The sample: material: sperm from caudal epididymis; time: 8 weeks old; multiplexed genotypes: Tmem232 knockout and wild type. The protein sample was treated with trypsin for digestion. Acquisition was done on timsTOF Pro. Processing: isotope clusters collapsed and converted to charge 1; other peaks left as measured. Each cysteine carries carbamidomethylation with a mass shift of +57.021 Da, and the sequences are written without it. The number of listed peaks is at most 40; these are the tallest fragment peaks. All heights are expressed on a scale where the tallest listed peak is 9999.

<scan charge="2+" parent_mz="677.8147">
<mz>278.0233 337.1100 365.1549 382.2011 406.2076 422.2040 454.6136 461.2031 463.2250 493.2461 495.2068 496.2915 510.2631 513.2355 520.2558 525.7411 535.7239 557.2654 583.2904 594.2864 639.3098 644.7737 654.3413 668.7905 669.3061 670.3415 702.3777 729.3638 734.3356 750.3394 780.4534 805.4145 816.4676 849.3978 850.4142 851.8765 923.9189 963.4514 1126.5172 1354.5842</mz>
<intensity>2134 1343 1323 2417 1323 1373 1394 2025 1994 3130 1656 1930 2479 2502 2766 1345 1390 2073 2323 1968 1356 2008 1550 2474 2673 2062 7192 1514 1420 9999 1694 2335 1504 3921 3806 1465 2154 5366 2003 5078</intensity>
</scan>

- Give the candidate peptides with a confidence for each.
  IDYNVEQSCVK
Confidence: 99%

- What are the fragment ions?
  - y3, 406.2076
- y4, 493.2461
- p-NH3++, 669.3061
- b6, 734.3356
- y6, 750.3394
- y7, 849.3978
- y8, 963.4514
- y9, 1126.5172

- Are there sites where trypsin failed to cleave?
  Missed sites: 0.